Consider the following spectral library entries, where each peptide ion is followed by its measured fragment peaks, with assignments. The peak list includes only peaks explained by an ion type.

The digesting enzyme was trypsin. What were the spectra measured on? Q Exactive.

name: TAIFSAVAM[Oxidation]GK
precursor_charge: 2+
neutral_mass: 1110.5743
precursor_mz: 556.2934
mz I(rel) Annotation
104.053 9.3 Imm-M
120.081 100.0 Imm-F
129.102 97.7 y(1)-H2O
130.086 48.9 y(1)-NH3
145.097 73.9 a(2)
147.113 54.0 y(1)
173.092 90.0 b(2)
186.123 14.0 y(2)-H2O
204.134 67.1 y(2)
286.176 12.9 b(3)
351.167 21.5 y(3)
358.206 14.3 y(4)-CH4SO
422.203 19.3 y(4)
615.341 25.8 y(7)-CH4SO
679.342 10.5 y(7)
762.408 20.8 y(8)-CH4SO
826.406 29.0 y(8)
Estimated probability: 0.99

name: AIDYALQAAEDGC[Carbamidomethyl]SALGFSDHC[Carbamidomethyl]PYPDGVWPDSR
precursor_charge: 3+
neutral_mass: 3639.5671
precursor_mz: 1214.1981
mz I(rel) Annotation
251.101 9.2 int DY-CO
262.151 65.5 y(2)
279.098 5.1 int DY
300.156 30.9 b(3)
313.188 9.4 int ALQ
350.135 32.4 int DYA
435.226 8.5 a(4)
457.203 5.7 y(4)-NH3
463.220 13.1 b(4)
474.232 30.2 y(4)
506.262 3.5 a(5)
534.258 30.5 b(5)
647.340 5.3 b(6)
660.310 21.4 y(5)
816.401 100.0 y(7)
846.436 3.5 b(8)
1028.484 31.1 y(9)
1232.005 4.0 y(22)-NH3++
1288.598 99.6 y(11)
1298.038 5.5 y(23)++
1425.087 3.8 y(26)-NH3++
1448.617 19.8 y(12)
1497.634 5.2 y(27)++
1585.685 29.5 y(13)
1787.734 6.5 y(15)
1991.823 36.0 y(17)
2480.045 51.4 y(22)
2795.136 20.1 y(25)
2866.176 36.9 y(26)
2977.203 34.4 y(27)-NH3
Estimated probability: 0.99

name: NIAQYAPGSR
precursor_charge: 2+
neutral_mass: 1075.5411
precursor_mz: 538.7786
mz I(rel) Annotation
101.071 1.6 Imm-Q
136.076 4.4 Imm-Y
155.082 3.7 int PG
158.092 4.2 y(1)-NH3
175.119 8.3 y(1)
200.104 9.6 int AQ
200.140 100.0 a(2)
211.108 3.2 b(2)-NH3
228.135 32.8 b(2)
242.114 1.8 int PGS
299.171 9.5 b(3)
363.166 5.1 int AQY
399.199 27.2 y(4)-NH3
416.226 27.4 y(4)
470.235 1.6 y(5)-NH3
487.262 21.4 y(5)
650.324 37.8 y(6)
760.371 2.2 y(7)-H2O
761.357 9.2 y(7)-NH3
778.384 30.2 y(7)
849.423 83.3 y(8)
Estimated probability: 0.99

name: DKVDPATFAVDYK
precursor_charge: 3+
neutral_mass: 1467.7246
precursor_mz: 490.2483
mz I(rel) Annotation
120.081 100.0 Imm-F
129.102 52.6 y(1)-H2O
130.086 15.9 y(1)-NH3
136.076 38.3 Imm-Y
147.112 28.1 y(1)
169.097 4.5 int PA
171.113 6.8 int AV
191.118 5.8 int FA-CO
219.113 8.4 int FA
221.127 14.3 int TF-CO
226.118 8.2 b(2)-H2O
244.128 6.9 b(2)
249.123 5.5 int TF
286.139 14.6 int AVD
310.175 53.2 y(2)
320.159 4.3 int ATF
325.186 6.5 b(3)-H2O
343.196 7.2 b(3)
425.204 15.7 y(3)
458.223 36.6 b(4)
524.270 9.9 y(4)
555.273 8.5 b(5)
595.309 17.5 y(5)
626.313 9.3 b(6)
709.346 8.0 b(7)-H2O
742.376 10.7 y(6)
Estimated probability: 0.99